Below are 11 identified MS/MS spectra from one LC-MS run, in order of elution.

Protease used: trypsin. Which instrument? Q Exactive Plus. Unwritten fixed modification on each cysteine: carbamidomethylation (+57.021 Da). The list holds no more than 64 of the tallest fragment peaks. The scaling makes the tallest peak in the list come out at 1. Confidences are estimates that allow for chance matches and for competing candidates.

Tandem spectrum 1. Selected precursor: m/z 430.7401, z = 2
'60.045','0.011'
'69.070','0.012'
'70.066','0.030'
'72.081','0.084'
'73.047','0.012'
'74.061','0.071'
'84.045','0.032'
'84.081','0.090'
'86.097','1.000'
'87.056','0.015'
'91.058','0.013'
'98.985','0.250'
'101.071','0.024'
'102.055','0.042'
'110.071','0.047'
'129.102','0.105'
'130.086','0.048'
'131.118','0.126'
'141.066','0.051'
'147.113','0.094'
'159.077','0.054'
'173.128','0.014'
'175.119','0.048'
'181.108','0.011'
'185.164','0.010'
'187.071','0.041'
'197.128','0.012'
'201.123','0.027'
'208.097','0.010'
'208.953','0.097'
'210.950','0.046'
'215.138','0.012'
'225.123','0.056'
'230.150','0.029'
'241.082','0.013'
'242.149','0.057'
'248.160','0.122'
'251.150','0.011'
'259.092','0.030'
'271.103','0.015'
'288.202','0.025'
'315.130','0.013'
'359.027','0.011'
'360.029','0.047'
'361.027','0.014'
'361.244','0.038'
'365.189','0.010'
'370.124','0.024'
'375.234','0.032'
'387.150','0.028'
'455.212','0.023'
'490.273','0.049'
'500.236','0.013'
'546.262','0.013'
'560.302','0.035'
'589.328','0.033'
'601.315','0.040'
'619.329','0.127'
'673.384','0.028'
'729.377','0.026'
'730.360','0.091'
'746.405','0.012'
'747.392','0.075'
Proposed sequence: LQEEITK (confidence 0.95)
PTMs: none
Chemical formula: C37H65N9O14
Calculated mass: 859.4651 Da
Matched intensity: 62%
Annotation: 147.113 (y(1)), 248.160 (y(2)), 361.244 (y(3)), 619.329 (y(5)), 747.392 (y(6)), 242.149 (b(2)), 500.236 (b(4)), 129.102 (y(1)-H2O), 130.086 (y(1)-NH3), 230.150 (y(2)-H2O), 601.315 (y(5)-H2O), 729.377 (y(6)-H2O), 730.360 (y(6)-NH3), 365.189 (y(6)-H2O^2+), 225.123 (b(2)-NH3), 197.128 (int IT-H2O), 215.138 (int IT), 241.082 (int EE-H2O), 259.092 (int EE), 387.150 (int QEE), 74.061 (immonium T), 84.045 (immonium E-H2O), 84.081 (immonium K-NH3), 86.097 (immonium L/I), 101.071 (immonium Q), 102.055 (immonium E)

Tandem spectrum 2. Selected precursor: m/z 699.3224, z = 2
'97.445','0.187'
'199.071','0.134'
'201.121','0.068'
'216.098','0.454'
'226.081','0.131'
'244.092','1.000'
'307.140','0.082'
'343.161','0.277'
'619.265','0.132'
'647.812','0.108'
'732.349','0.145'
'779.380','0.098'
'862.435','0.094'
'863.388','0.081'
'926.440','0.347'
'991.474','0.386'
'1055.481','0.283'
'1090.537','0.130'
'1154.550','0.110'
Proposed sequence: NEVEFNNGM[Oxidation]TVK (confidence 0.90)
PTMs: oxidation on M9
Chemical formula: C58H92N16O22S
Calculated mass: 1396.6293 Da
Matched intensity: 61%
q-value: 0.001
Annotation: 926.440 (y(8)), 1055.481 (y(9)), 1154.550 (y(10)), 244.092 (b(2)), 343.161 (b(3)), 226.081 (b(2)-H2O), 216.098 (a(2))

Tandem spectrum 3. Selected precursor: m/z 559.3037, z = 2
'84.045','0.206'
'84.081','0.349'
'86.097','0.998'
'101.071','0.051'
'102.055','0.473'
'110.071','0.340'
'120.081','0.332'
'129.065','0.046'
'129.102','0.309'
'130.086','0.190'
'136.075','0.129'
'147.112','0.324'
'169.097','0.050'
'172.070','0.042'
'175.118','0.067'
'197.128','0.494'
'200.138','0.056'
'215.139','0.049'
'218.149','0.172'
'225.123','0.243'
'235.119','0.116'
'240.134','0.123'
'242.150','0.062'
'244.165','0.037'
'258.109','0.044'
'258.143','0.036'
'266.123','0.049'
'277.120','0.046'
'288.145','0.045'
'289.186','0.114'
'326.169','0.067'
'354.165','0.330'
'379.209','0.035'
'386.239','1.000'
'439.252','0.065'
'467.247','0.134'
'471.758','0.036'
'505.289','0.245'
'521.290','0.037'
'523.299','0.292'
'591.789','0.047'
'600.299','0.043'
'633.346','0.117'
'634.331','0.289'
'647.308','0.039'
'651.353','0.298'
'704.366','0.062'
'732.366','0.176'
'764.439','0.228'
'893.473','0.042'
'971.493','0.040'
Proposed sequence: [Gln->pyro-Glu]-QLEIQHPAAK (confidence 0.99)
PTMs: cyclisation to pyroglutamate on the N-terminus
Chemical formula: C50H80N14O15
Calculated mass: 1116.5928 Da
Matched intensity: 84%
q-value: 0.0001
Annotation: 147.112 (y(1)), 218.149 (y(2)), 289.186 (y(3)), 386.239 (y(4)), 523.299 (y(5)), 651.353 (y(6)), 764.439 (y(7)), 225.123 (b(2)), 354.165 (b(3)), 467.247 (b(4)), 732.366 (b(6)), 971.493 (b(9)), 129.102 (y(1)-H2O), 130.086 (y(1)-NH3), 200.138 (y(2)-H2O), 634.331 (y(6)-NH3), 84.045 (a(1)), 197.128 (a(2)), 326.169 (a(3)), 439.252 (a(4)), 704.366 (a(6)), 169.097 (int PA), 235.119 (int HP), 240.134 (int PAA), 242.150 (int IQ), 266.123 (int QH), 379.209 (int IQH), 84.081 (immonium K-NH3), 86.097 (immonium L/I), 101.071 (immonium Q), 102.055 (immonium E), 110.071 (immonium H)

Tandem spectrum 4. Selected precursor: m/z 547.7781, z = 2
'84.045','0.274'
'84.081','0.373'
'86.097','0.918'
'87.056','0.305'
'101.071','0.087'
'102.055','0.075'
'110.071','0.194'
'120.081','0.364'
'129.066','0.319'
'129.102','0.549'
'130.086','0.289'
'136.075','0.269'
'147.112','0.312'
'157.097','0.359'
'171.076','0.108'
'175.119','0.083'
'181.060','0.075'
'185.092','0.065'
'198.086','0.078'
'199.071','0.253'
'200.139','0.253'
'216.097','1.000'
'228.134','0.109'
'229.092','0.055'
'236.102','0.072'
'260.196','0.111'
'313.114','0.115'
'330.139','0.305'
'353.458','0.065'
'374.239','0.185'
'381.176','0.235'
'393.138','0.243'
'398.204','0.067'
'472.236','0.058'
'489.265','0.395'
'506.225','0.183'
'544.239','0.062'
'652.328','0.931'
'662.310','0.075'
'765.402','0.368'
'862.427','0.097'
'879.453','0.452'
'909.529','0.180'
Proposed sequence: TNNIYDNLK (confidence 0.99)
PTMs: none
Chemical formula: C47H75N13O17
Calculated mass: 1093.5404 Da
Matched intensity: 71%
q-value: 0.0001
Annotation: 147.112 (y(1)), 260.196 (y(2)), 374.239 (y(3)), 489.265 (y(4)), 652.328 (y(5)), 879.453 (y(7)), 216.097 (b(2)), 330.139 (b(3)), 129.102 (y(1)-H2O), 130.086 (y(1)-NH3), 472.236 (y(4)-NH3), 862.427 (y(7)-NH3), 198.086 (b(2)-H2O), 199.071 (b(2)-NH3), 313.114 (b(3)-NH3), 200.139 (int NI-CO), 228.134 (int NI), 229.092 (int NN), 393.138 (int YDN), 506.225 (int NIYD), 84.081 (immonium K-NH3), 86.097 (immonium L/I), 87.056 (immonium N), 136.075 (immonium Y)

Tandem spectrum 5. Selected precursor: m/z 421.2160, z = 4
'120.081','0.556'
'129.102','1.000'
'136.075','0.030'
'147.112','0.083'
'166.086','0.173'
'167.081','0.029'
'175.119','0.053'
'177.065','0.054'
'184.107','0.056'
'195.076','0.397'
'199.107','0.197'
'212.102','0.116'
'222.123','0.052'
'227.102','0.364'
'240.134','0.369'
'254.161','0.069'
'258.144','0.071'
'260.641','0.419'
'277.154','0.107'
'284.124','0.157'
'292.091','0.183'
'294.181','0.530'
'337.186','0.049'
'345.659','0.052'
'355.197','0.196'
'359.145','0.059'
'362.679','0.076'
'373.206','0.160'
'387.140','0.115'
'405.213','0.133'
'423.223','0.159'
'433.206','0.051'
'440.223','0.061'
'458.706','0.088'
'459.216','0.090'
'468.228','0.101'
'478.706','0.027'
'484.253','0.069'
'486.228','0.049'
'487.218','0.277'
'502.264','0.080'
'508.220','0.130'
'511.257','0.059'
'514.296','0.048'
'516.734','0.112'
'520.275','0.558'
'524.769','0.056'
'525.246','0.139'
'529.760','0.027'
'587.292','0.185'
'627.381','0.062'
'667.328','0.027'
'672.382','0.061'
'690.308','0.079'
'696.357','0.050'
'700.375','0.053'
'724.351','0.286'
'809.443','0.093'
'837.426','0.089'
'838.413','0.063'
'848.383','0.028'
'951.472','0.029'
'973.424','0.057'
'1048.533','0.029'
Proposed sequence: NPNHFRPEGLPEKF (confidence 0.90)
PTMs: none
Chemical formula: C77H112N22O21
Calculated mass: 1680.8372 Da
Matched intensity: 43%
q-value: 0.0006
Annotation: 166.086 (y(1)), 294.181 (y(2)), 423.223 (y(3)), 520.275 (y(4)), 260.641 (y(4)^2+), 212.102 (b(2)), 525.246 (b(9)^2+), 277.154 (y(2)-NH3), 405.213 (y(3)-H2O), 502.264 (y(4)-H2O), 195.076 (b(2)-NH3), 516.734 (b(9)-NH3^2+), 184.107 (a(2)), 284.124 (int PEG), 337.186 (int PEK-H2O), 355.197 (int PEK), 440.223 (int RPEG), 120.081 (immonium F)

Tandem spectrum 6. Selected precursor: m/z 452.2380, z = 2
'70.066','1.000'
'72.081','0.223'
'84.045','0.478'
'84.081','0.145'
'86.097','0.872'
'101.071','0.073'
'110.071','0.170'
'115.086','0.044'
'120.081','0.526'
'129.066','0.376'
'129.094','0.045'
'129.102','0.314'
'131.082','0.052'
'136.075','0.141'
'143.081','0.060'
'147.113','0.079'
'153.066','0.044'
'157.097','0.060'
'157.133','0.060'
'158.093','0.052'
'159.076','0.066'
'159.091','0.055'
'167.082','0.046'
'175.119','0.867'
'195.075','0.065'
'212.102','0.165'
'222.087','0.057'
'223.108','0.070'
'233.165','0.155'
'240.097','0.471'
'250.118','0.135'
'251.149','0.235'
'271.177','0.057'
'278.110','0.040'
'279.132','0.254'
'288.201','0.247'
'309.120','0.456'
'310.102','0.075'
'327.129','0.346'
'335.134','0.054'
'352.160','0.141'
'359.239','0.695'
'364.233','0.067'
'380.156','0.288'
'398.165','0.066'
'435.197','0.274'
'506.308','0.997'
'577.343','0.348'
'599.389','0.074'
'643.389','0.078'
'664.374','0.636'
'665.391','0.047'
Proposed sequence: [Gln->pyro-Glu]-QQSAFALR (confidence 0.99)
PTMs: cyclisation to pyroglutamate on the N-terminus
Chemical formula: C40H62N12O12
Calculated mass: 902.4610 Da
Matched intensity: 63%
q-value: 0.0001
Annotation: 175.119 (y(1)), 288.201 (y(2)), 359.239 (y(3)), 506.308 (y(4)), 577.343 (y(5)), 664.374 (y(6)), 240.097 (b(2)), 327.129 (b(3)), 398.165 (b(4)), 158.093 (y(1)-NH3), 271.177 (y(2)-NH3), 222.087 (b(2)-H2O), 309.120 (b(3)-H2O), 310.102 (b(3)-NH3), 380.156 (b(4)-H2O), 84.045 (a(1)), 212.102 (a(2)), 131.082 (int SA-CO), 159.076 (int SA), 86.097 (immonium L/I), 101.071 (immonium Q), 120.081 (immonium F)

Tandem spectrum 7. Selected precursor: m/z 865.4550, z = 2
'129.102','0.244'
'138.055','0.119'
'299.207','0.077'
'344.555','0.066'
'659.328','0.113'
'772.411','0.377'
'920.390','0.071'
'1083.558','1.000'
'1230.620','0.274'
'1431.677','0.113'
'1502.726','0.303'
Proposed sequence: KVASNFPVDLSHYPR (confidence 0.90)
PTMs: none
Chemical formula: C79H120N22O22
Calculated mass: 1728.8948 Da
Matched intensity: 82%
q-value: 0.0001
Annotation: 659.328 (y(5)), 772.411 (y(6)), 1083.558 (y(9)), 1230.620 (y(10)), 1431.677 (y(12)), 1502.726 (y(13)), 299.207 (b(3))

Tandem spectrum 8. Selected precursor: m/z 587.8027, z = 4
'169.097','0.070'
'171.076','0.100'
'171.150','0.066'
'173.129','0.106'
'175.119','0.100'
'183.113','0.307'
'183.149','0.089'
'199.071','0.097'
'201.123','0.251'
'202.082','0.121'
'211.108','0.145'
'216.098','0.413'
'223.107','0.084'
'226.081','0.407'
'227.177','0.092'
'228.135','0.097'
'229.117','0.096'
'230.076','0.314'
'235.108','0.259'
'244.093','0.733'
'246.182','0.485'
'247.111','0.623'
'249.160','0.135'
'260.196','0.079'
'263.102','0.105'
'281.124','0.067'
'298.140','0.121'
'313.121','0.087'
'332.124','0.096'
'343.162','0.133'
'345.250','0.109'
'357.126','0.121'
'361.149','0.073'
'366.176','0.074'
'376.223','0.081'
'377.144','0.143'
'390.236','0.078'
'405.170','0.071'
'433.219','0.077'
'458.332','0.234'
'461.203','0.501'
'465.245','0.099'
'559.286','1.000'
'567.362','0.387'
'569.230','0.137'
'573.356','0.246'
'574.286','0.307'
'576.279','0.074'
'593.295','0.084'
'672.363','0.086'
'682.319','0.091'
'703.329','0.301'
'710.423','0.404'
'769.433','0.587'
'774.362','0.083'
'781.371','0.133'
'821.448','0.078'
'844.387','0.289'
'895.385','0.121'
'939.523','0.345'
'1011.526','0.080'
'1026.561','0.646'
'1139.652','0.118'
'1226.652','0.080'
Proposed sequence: INDFKDQFNSLSTQHDIVVK (confidence 0.99)
PTMs: none
Chemical formula: C104H162N28O34
Calculated mass: 2347.1808 Da
Matched intensity: 28%
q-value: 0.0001
Annotation: 246.182 (y(2)), 345.250 (y(3)), 173.129 (y(3)^2+), 458.332 (y(4)), 573.356 (y(5)), 710.423 (y(6)), 939.523 (y(8)), 1026.561 (y(9)), 1139.652 (y(10)), 228.135 (b(2)), 343.162 (b(3)), 821.448 (y(7)-NH3), 211.108 (b(2)-NH3), 844.387 (b(7)-NH3), 366.176 (int HDI), 377.144 (int NDF), 465.245 (int HDIV)

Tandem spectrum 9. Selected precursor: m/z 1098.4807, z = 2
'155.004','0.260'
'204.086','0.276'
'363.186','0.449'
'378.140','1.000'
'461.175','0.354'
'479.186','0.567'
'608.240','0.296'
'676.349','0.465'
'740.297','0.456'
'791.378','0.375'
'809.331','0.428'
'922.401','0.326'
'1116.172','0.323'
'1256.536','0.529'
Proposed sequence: [Gln->pyro-Glu]-QEHTFNSLFCASDAEISEK (confidence 0.90)
PTMs: cyclisation to pyroglutamate on the N-terminus
Chemical formula: C94H138N24O35S
Calculated mass: 2194.9477 Da
Matched intensity: 79%
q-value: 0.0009
Annotation: 363.186 (y(3)), 676.349 (y(6)), 791.378 (y(7)), 1256.536 (y(11)), 378.140 (b(3)), 479.186 (b(4)), 740.297 (b(6)), 461.175 (b(4)-H2O), 608.240 (b(5)-H2O), 922.401 (b(8)-H2O)

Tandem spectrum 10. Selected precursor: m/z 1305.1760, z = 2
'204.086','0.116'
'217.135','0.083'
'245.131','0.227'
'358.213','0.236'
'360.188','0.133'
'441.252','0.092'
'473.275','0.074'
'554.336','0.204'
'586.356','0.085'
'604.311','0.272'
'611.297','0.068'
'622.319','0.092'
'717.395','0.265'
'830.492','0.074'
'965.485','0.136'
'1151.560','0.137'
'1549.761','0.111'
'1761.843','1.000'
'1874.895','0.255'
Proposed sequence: MLIYTILPDGEVIADSVNFEIEK (confidence 0.90)
PTMs: none
Chemical formula: C119H189N25O38S
Calculated mass: 2608.3346 Da
Matched intensity: 79%
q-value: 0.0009
Annotation: 965.485 (y(8)), 1151.560 (y(10)), 1549.761 (y(14)), 1761.843 (y(16)), 1874.895 (y(17)), 245.131 (b(2)), 358.213 (b(3)), 622.319 (b(5)), 604.311 (b(5)-H2O), 717.395 (b(6)-H2O), 217.135 (a(2)), 611.297 (int PDGEVI)

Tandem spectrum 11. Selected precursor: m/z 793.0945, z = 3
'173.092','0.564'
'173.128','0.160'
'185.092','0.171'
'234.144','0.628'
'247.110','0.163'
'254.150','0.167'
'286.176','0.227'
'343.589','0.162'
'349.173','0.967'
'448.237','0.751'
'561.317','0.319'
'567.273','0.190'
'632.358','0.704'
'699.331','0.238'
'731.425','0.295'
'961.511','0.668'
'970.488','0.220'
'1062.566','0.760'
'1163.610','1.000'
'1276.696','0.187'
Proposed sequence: TAISDAASIASLLTTTEVAIVDSK (confidence 0.99)
PTMs: none
Chemical formula: C102H177N25O39
Calculated mass: 2376.2636 Da
Matched intensity: 88%
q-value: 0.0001
Annotation: 234.144 (y(2)), 349.173 (y(3)), 448.237 (y(4)), 561.317 (y(5)), 632.358 (y(6)), 731.425 (y(7)), 961.511 (y(9)), 1062.566 (y(10)), 1163.610 (y(11)), 1276.696 (y(12)), 173.092 (b(2)), 286.176 (b(3)), 699.331 (b(8)-H2O), 970.488 (b(11)-H2O)